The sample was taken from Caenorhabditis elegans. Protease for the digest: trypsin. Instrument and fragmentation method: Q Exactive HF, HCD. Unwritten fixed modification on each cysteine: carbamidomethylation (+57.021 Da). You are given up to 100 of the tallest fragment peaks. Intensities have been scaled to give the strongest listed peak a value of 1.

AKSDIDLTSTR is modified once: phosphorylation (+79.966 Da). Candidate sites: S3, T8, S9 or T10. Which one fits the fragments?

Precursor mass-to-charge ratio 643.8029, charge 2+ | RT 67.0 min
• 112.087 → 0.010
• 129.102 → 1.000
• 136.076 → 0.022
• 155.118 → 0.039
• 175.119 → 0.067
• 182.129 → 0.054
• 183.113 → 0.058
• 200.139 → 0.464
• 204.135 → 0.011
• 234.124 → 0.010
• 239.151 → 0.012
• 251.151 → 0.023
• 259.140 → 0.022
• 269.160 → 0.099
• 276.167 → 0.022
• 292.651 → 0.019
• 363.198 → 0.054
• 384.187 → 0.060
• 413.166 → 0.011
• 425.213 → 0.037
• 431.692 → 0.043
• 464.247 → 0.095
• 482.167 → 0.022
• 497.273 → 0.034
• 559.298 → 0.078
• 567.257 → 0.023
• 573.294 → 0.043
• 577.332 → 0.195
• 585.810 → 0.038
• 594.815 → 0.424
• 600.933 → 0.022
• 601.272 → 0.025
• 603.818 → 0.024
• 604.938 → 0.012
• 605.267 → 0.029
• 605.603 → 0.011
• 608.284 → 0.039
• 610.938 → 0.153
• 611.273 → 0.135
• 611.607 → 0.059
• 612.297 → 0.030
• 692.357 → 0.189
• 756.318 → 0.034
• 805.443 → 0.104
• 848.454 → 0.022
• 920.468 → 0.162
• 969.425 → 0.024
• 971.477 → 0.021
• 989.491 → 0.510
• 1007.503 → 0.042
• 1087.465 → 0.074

Supporting ion data: y5 at 577.332, y6 at 692.357 and y8 at 920.468. Fit: S3, not T8. The modification must be on S3, not on S9, to fit y5 at 577.332, y6 at 692.357 and y8 at 920.468. Evidence: y5 at 577.332, y6 at 692.357 and y8 at 920.468. Fits S3. Does not fit T10. Modification site S3, peptide AKS[Phospho]DIDLTSTR.

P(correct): 0.99
Marked peaks:
immonium R-NH3 112.087
y1 175.119
b2-H2O 182.129
b2-NH3 183.113
b2 200.139
y2-NH3 259.140
b3-H3PO4 269.160
y2 276.167
y3 363.198
b4-H3PO4 384.187
y4 464.247
b4 482.167
b5-H3PO4 497.273
y10-H3PO4++ 559.298
y5 577.332
p-H3PO4++ 594.815
y10++ 608.284
b6-H3PO4 612.297
y6 692.357
y7 805.443
y8 920.468
y9-H3PO4 989.491
y9 1087.465